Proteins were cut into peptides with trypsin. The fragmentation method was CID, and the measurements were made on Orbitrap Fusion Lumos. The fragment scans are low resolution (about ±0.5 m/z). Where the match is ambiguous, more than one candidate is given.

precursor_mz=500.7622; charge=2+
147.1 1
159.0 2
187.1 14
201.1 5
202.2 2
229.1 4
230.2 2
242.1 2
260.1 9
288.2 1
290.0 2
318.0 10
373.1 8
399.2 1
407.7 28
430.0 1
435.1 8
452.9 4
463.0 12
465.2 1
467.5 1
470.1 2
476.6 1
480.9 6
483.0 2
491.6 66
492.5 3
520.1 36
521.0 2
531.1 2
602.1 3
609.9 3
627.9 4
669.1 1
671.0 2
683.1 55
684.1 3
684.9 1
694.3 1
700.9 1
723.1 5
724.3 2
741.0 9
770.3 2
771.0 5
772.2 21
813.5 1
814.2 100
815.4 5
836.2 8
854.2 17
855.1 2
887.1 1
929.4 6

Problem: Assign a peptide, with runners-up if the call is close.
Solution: ADMYFILK [0.99]

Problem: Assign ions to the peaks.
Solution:
m/z 260.1: y2
m/z 373.1: y3
m/z 520.1: y4
m/z 683.1: y5
m/z 814.2: y6
m/z 407.7: y6++
m/z 929.4: y7
m/z 187.1: b2
m/z 318.0: b3
m/z 480.9: b4
m/z 627.9: b5
m/z 741.0: b6
m/z 854.2: b7
m/z 463.0: b4-H2O
m/z 609.9: b5-H2O
m/z 723.1: b6-H2O
m/z 836.2: b7-H2O
m/z 159.0: a2
m/z 452.9: a4
m/z 491.6: prec-H2O++
m/z 521.0: y4 iso1
m/z 684.1: y5 iso1
m/z 815.4: y6 iso1
m/z 855.1: b7 iso1

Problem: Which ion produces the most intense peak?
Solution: That peak, m/z 814.2, is y6: the last 6 residues (MYFILK), charge 1+.